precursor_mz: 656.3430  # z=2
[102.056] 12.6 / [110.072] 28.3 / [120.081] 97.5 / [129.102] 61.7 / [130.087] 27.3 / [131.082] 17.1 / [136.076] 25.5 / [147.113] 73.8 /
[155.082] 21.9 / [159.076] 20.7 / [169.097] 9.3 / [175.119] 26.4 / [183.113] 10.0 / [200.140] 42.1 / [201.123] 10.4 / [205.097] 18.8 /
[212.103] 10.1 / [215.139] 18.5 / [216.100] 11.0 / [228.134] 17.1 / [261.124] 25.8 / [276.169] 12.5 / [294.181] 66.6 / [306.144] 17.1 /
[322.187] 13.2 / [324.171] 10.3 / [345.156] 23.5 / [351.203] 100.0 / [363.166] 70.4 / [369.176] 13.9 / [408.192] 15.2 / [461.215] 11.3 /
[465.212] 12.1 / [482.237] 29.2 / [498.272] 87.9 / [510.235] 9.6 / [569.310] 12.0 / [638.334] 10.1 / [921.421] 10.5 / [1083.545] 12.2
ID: WATAAESLIHGR
P(correct): 0.60
Precursor neutral mass: 1310.671 Da
Marked peaks: imm(H) (110.072), y1 (175.119), imm(E) (102.056)

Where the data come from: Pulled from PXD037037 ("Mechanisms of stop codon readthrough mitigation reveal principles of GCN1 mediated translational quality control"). The study's record names Caenorhabditis elegans and Homo sapiens. Enzyme used for proteolysis: trypsin. Which instrument and fragmentation? Q Exactive HF and HCD.